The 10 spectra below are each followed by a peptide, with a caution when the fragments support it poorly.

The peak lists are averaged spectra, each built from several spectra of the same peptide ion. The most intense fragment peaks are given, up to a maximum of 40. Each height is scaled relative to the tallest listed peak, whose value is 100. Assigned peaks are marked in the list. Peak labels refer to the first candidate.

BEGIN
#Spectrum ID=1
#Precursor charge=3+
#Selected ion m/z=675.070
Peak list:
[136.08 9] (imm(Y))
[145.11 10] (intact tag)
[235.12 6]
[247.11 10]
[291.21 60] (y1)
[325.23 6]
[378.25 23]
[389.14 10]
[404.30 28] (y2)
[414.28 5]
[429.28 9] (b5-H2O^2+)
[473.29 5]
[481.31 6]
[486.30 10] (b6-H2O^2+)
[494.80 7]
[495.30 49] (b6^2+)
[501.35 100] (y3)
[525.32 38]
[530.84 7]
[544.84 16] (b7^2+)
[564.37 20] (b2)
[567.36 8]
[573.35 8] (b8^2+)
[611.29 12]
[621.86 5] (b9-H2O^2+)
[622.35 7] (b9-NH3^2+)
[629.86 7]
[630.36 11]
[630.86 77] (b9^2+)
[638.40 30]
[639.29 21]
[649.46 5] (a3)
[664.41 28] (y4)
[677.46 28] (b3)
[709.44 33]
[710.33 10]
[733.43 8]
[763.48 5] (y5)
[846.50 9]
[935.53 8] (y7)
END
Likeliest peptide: (+144.10)-FK(+144.10)IPTNVGDVYPLK(+144.10)
Estimated confidence: almost certain
Modified residues: an iTRAQ 4-plex tag on the N-terminus, an iTRAQ 4-plex tag on K2 and an iTRAQ 4-plex tag on K14
Chemical formula: C88[13C]9H155N20[15N]3O23
Intensity explained: 64%
Order not shown by the fragments: F1-K2, P4-N6

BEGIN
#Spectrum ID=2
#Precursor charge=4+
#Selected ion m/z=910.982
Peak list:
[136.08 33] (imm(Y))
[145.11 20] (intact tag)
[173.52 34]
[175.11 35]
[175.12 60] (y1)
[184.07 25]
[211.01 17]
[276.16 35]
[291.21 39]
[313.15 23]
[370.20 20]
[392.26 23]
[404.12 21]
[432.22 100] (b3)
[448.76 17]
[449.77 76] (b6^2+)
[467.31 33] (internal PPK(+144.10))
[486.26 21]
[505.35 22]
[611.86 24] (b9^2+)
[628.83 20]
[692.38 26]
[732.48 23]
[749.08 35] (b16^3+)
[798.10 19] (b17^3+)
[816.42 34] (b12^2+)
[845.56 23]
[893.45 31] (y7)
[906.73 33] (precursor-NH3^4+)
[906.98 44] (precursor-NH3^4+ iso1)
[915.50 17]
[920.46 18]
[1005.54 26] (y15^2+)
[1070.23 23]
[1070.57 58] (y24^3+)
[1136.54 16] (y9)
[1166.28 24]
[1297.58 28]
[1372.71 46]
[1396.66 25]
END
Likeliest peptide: (+144.10)-ASEPPK(+144.10)PLNYMDILK(+144.10)DFLNETFQNIDR
Estimated confidence: highly likely
Modified residues: an iTRAQ 4-plex tag on the N-terminus, an iTRAQ 4-plex tag on K6 and an iTRAQ 4-plex tag on K15
Chemical formula: C156[13C]9H258N39[15N]3O48S
Intensity explained: 51%
Order not shown by the fragments: A1-E3, P4-K6, P7-N9, Y10-D12, I13-D16, N19-E20, T21-D26

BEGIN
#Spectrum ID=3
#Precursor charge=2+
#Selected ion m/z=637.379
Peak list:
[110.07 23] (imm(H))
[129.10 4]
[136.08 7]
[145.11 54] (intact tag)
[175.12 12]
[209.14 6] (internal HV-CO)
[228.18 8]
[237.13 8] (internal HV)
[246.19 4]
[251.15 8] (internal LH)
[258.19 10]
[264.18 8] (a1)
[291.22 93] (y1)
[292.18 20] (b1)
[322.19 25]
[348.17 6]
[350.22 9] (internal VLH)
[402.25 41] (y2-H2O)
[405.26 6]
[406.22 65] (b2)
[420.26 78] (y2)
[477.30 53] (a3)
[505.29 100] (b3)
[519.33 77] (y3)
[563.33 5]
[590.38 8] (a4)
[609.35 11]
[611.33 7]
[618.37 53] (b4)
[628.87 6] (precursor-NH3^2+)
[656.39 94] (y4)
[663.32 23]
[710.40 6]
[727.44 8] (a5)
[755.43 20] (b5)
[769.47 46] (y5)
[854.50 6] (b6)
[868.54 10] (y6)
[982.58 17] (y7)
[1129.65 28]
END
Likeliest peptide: (+144.10)-FNVLHVEK(+144.10)
Estimated confidence: almost certain
Modified residues: an iTRAQ 4-plex tag on the N-terminus and an iTRAQ 4-plex tag on K8
Chemical formula: C54[13C]6H96N14[15N]2O14
Intensity explained: 85%
Order not shown by the fragments: none

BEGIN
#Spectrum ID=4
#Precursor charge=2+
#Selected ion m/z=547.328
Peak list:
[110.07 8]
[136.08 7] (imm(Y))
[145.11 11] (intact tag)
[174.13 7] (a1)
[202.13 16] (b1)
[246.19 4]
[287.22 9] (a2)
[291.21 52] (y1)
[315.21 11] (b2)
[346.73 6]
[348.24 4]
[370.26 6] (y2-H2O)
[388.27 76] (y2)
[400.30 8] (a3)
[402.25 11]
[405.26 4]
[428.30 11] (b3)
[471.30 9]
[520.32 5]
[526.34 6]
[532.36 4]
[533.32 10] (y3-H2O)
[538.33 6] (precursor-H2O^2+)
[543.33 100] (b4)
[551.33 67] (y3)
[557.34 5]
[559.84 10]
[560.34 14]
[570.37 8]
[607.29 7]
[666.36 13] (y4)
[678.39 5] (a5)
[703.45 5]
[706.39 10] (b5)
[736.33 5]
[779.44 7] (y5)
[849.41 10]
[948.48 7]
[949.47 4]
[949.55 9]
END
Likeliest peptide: (+144.10)-GLLDYPK(+144.10)
Estimated confidence: almost certain
Modified residues: an iTRAQ 4-plex tag on the N-terminus and an iTRAQ 4-plex tag on K7
Chemical formula: C46[13C]6H84N10[15N]2O13
Intensity explained: 75%
Order not shown by the fragments: none

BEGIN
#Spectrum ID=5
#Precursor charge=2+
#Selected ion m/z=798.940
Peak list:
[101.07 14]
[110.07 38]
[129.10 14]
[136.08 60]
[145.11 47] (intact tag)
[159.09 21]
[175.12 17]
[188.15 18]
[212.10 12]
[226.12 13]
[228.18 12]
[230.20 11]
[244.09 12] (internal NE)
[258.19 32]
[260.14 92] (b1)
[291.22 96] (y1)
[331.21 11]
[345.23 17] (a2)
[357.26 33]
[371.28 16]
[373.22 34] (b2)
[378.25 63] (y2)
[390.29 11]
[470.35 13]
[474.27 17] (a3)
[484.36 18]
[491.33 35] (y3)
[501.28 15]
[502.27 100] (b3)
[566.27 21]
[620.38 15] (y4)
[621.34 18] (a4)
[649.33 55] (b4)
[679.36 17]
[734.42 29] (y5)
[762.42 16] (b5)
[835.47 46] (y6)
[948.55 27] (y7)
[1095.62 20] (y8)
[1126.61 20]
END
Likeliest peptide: (+144.10)-DIEFLTNELSK(+144.10)
Estimated confidence: almost certain
Modified residues: an iTRAQ 4-plex tag on the N-terminus and an iTRAQ 4-plex tag on K11
Chemical formula: C66[13C]6H117N15[15N]2O23
Intensity explained: 63%
Order not shown by the fragments: none

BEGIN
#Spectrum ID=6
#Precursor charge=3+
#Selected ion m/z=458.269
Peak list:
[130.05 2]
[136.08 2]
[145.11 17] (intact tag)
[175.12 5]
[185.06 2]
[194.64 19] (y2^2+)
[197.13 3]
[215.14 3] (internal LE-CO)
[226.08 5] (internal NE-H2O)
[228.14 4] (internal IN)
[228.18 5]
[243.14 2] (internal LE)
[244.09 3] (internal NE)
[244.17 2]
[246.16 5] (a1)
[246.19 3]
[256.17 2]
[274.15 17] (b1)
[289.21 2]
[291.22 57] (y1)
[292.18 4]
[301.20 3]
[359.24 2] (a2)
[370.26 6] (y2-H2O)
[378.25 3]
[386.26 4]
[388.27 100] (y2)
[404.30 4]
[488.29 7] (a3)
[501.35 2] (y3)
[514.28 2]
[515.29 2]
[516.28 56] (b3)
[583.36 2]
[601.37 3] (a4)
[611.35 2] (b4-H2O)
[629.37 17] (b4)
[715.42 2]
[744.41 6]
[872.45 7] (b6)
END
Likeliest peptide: (+144.10)-ELEINELPK(+144.10)
Estimated confidence: almost certain
Modified residues: an iTRAQ 4-plex tag on the N-terminus and an iTRAQ 4-plex tag on K9
Chemical formula: C56[13C]6H105N13[15N]2O19
Intensity explained: 85%
Order not shown by the fragments: L2-E3, N5-E6

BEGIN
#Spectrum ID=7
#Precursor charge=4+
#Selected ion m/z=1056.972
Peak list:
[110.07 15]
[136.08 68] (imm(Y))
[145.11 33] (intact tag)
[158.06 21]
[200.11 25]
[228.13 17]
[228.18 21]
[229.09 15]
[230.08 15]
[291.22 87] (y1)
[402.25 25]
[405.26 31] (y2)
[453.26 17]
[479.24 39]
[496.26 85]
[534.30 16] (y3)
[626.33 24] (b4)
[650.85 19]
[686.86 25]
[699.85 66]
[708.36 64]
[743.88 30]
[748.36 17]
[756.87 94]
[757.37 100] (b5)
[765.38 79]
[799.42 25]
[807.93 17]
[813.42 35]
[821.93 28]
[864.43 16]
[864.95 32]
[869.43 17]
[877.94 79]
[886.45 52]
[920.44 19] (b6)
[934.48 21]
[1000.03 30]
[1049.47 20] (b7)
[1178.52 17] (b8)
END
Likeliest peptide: (+144.10)-E(-18.01)LQEMYEEYDDFNNIEK(+144.10)PTQDETDNSNEENK(+144.10)
Estimated confidence: highly likely
Modified residues: an iTRAQ 4-plex tag on the N-terminus, cyclisation to pyroglutamate on E1, an iTRAQ 4-plex tag on K17 and an iTRAQ 4-plex tag on K31
Chemical formula: C170[13C]9H266N43[15N]3O70S
Intensity explained: 29%
Order not shown by the fragments: E1-E4, Y9-E28

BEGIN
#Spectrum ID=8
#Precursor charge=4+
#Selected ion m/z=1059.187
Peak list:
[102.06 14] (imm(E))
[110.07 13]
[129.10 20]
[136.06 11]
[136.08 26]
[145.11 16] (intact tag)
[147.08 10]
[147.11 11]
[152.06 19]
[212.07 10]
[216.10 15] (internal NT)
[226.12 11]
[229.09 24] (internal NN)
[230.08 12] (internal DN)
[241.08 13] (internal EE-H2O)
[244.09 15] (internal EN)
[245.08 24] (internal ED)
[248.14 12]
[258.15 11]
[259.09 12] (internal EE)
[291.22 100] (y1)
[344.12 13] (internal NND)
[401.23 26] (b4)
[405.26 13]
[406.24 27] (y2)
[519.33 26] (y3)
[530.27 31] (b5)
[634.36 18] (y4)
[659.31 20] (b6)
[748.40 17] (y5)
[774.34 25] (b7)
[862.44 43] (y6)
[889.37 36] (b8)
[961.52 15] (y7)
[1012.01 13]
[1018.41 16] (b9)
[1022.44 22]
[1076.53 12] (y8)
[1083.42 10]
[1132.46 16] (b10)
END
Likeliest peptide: (+144.10)-GAGAEEDDENNS(+79.97)NLDNTNNENNINM(+15.99)NNDVNNDLDK(+144.10)
Estimated confidence: more likely than not
Close rivals: (+144.10)-GAGAEEDDENNSNLDNT(+79.97)NNENNINM(+15.99)NNDVNNDLDK(+144.10) (less likely)
Same sequence; the site is what is uncertain.

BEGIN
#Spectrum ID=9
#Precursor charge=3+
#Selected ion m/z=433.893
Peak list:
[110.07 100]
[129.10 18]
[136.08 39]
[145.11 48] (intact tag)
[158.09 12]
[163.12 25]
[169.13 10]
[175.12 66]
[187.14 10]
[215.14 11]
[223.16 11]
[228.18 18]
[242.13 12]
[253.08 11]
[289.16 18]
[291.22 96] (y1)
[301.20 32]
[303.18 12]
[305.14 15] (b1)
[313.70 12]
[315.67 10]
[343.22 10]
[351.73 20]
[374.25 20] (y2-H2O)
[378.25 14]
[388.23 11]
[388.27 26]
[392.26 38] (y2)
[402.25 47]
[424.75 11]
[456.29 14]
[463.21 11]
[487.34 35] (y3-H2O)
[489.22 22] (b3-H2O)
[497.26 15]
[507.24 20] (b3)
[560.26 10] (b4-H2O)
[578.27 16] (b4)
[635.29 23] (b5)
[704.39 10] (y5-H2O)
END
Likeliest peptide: (+144.10)-C(+57.02)TTAGC(+57.02)LTK(+144.10)
Estimated confidence: almost certain
Modified residues: an iTRAQ 4-plex tag on the N-terminus, carbamidomethylation on C1, carbamidomethylation on C6 and an iTRAQ 4-plex tag on K9
Chemical formula: C47[13C]6H94N14[15N]2O17S2
Intensity explained: 37%
Order not shown by the fragments: C6-L7

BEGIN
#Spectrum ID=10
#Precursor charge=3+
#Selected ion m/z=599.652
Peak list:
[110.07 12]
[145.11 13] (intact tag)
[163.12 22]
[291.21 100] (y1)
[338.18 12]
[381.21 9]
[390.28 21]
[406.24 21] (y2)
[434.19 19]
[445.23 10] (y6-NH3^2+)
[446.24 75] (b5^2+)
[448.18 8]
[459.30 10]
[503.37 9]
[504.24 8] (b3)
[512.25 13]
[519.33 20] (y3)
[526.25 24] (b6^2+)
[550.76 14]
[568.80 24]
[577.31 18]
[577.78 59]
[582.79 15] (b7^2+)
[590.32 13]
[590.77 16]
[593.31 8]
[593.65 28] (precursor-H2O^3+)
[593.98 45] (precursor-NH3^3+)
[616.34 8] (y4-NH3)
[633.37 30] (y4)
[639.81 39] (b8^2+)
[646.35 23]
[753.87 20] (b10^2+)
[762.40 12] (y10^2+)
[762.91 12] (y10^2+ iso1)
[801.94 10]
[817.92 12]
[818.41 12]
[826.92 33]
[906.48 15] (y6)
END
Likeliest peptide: (+144.10)-ETEK(+144.10)DC(+57.02)LNLDK(+144.10)
Estimated confidence: almost certain
Modified residues: an iTRAQ 4-plex tag on the N-terminus, an iTRAQ 4-plex tag on K4, carbamidomethylation on C6 and an iTRAQ 4-plex tag on K11
Chemical formula: C67[13C]9H129N18[15N]3O26S
Intensity explained: 57%
Order not shown by the fragments: T2-E3, K4-D5

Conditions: Taxonomy: Plasmodium falciparum. MS2 fragmentation method: HCD.